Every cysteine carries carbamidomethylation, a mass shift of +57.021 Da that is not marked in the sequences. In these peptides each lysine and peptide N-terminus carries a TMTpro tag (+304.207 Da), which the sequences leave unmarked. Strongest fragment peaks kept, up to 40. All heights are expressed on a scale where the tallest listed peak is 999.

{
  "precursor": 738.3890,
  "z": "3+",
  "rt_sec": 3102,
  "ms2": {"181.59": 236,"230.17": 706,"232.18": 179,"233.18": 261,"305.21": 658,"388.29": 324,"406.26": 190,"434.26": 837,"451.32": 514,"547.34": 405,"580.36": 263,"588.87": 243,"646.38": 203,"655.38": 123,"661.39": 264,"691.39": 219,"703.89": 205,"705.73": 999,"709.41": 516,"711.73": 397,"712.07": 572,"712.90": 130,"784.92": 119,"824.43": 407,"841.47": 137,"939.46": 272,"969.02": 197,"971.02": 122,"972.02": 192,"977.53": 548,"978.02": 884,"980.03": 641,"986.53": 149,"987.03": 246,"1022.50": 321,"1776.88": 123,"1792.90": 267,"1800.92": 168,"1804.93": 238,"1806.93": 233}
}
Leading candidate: EINKT(ph)DDEEK
Est. probability: 0.99
PTMs: phosphorylation on T5
Molecular formula: C73[13C]21H157N16[15N]6O35P
Theoretical neutral mass: 2212.1446 Da
Explained intensity: 49%
Precursor neutral mass: 2212.145 Da
Stretches of unproven order: K4-T5
Fragment assignments:
mz,ion
305.21,whole tag
406.26,a1
434.26,b1
451.32,y1
547.34,b2
580.36,y2
588.87,b5-H3PO4^2+
646.38,b6-H3PO4^2+
661.39,b3
691.39,y3-H2O
703.89,b7-H3PO4^2+
705.73,p-H3PO4^3+
709.41,y3
784.92,y8-H3PO4^2+
824.43,y4
841.47,y9-H3PO4^2+
939.46,y5
1022.50,y6-H3PO4

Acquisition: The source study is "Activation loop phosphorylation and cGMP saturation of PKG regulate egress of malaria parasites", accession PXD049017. Sample source (organism): Plasmodium falciparum 3D7. The peptides come from proteins digested with trypsin. Fragment spectra were generated by HCD and measured on Orbitrap Eclipse.